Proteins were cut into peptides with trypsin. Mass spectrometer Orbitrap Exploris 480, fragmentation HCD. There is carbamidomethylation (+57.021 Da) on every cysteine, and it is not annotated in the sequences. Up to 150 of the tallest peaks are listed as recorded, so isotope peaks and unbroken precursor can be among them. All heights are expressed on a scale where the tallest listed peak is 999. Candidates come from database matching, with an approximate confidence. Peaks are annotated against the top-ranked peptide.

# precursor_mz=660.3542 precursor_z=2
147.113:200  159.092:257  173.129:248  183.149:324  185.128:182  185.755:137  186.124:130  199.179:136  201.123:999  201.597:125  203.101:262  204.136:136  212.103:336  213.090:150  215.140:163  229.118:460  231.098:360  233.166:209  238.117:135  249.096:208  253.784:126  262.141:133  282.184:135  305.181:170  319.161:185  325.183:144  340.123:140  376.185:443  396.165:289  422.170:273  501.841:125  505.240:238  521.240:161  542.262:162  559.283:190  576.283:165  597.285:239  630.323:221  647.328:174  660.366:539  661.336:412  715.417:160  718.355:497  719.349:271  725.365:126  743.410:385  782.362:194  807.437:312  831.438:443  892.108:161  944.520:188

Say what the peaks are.
y1 = 147.113 | Imm-W = 159.092 | a2 = 201.123 | b2 = 229.118 | y2 = 262.141 | y3 = 319.161 | b3 = 376.185 | y4 = 505.240 | y5 = 576.283 | y7 = 718.355 | y8 = 831.438 | y9 = 944.520

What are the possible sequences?
DLFLIAAAWGDK
Assignment confidence: 0.99

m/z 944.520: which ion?
m/z 944.520 represents y9, namely the last 9 residues (LIAAAWGDK), charge 1+.

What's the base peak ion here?
Peak m/z 201.123 -> a2: the first 2 residues (DL), charge 1+, minus CO.

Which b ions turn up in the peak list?
b2 and b3.

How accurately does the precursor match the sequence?
Error +1.3 ppm vs. calculated m/z 660.3533.